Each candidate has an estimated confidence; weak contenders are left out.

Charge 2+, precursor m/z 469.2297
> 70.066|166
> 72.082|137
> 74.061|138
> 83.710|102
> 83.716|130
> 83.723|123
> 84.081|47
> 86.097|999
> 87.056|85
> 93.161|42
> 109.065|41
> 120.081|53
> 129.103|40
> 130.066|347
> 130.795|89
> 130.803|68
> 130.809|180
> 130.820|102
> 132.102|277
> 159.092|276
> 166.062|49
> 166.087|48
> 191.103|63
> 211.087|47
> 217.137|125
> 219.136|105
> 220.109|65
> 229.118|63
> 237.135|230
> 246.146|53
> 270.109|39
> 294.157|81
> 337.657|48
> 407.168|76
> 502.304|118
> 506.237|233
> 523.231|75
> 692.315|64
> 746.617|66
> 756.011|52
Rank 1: VHGPDWNL
Assignment confidence: 0.99
Precursor mass error: -0.6 ppm
Bond coverage: 5 of 7
Protein: Neuroblast differentiation-associated protein AHNAK (AHNAK, Q09666)
Measured neutral mass: 936.445 Da
Residues the ladder does not order: V1-H2, P4-D5
Ion assignments:
132.102 → y1
246.146 → y2
237.135 → b2
294.157 → b3
506.237 → b5
692.315 → b6
229.118 → y2-NH3
337.657 → b6-H2O 2+
270.109 → internal GPD
407.168 → internal HGPD
70.066 → Imm-P
72.082 → Imm-V
86.097 → Imm-L/I
87.056 → Imm-N
159.092 → Imm-W

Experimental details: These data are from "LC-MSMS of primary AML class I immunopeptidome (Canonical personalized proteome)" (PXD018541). Sample: Homo sapiens. Conditions of this sample: material: leukemic blasts; clinical group: acute myeloid leukemia; extract: MHC class I peptides. There was no protease digestion in this experiment. The spectra were recorded on Q Exactive HF.